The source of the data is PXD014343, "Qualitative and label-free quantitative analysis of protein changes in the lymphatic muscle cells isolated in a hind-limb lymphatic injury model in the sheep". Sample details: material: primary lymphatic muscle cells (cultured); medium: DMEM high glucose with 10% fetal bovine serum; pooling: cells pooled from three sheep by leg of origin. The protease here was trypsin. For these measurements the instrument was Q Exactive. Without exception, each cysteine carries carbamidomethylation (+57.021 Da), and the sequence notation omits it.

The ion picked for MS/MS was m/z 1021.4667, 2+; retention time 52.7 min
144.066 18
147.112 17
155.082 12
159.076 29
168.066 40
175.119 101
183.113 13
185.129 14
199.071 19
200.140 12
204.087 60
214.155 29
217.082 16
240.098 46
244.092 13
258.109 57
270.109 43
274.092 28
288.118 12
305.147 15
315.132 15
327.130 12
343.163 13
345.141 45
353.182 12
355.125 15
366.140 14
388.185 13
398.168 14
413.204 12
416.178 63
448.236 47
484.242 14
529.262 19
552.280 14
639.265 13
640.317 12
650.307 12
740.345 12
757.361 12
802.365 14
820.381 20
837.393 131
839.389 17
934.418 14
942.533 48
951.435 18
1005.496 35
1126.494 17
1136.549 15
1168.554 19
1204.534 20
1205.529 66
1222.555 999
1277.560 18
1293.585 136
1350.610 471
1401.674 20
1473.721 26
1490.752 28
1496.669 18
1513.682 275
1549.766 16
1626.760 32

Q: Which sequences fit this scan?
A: ASEQIYGAPSSNPYECLR (99%)

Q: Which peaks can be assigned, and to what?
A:
b2	159.076
y1	175.119
int. SE-H2O	199.071
int. SE	217.082
int. EQ-H2O	240.098
int. EQ	258.109
b3-H2O	270.109
b3	288.118
int. SEQ-H2O	327.130
int. APSS	343.163
int. SEQ	345.141
a4	388.185
b4-H2O	398.168
b4	416.178
y3	448.236
b5	529.262
y5	740.345
b8-H2O	802.365
b8	820.381
y6	837.393
y7-NH3	934.418
y7	951.435
y10-H2O	1204.534
y10	1222.555
y11	1293.585
y12	1350.610
y13	1513.682
y14	1626.760